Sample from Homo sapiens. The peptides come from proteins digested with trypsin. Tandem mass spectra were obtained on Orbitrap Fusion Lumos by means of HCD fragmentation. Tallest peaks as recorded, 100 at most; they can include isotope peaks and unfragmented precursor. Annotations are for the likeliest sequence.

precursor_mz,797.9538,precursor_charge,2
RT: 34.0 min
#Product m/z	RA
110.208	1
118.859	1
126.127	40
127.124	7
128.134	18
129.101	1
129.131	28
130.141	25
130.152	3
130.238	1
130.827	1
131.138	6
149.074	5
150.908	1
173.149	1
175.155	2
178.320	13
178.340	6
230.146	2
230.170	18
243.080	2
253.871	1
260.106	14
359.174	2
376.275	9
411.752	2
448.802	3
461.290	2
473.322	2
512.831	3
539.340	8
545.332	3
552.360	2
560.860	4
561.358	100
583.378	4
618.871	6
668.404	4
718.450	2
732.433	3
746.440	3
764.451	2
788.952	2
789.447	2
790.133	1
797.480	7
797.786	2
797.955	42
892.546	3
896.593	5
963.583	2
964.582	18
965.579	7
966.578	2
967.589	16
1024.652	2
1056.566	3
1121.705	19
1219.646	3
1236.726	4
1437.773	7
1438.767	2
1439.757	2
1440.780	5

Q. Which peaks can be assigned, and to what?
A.
m/z 376.275: y1 +K[TMT6plex]
m/z 539.340: y2 +Y
m/z 896.593: y3 +K[TMT6plex]
m/z 1024.652: y4 +Q
m/z 512.831: y4(2+)
m/z 1121.705: y5 +P
m/z 561.358: y5(2+)
m/z 1236.726: y6 +D
m/z 618.871: y6(2+)
m/z 668.404: y7(2+) +V
m/z 732.433: y8(2+) +Q
m/z 260.106: b2 +MQ
m/z 359.174: b3 +V
m/z 1056.566: b7
m/z 243.080: b2-NH3
m/z 788.952: parent-H2O(2+)
m/z 789.447: parent-NH3(2+)
m/z 797.955: parent(2+)
m/z 583.378: internal PQK[TMT6plex]
m/z 746.440: internal PQK[TMT6plex]Y
m/z 230.170: intact tag
m/z 126.127: reporter
m/z 127.124: reporter
m/z 128.134: reporter
m/z 129.131: reporter
m/z 130.141: reporter
m/z 131.138: reporter

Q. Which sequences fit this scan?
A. MQVDPQK[TMT6plex]YK[TMT6plex]
Chance of being right: 99%
Other contenders: none in contention

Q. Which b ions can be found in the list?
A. b2, b3 and b7.

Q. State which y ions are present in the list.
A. y1, y2, y3, y4, y5, y6, y7 and y8.

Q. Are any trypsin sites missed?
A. Missed sites: 1, after K7.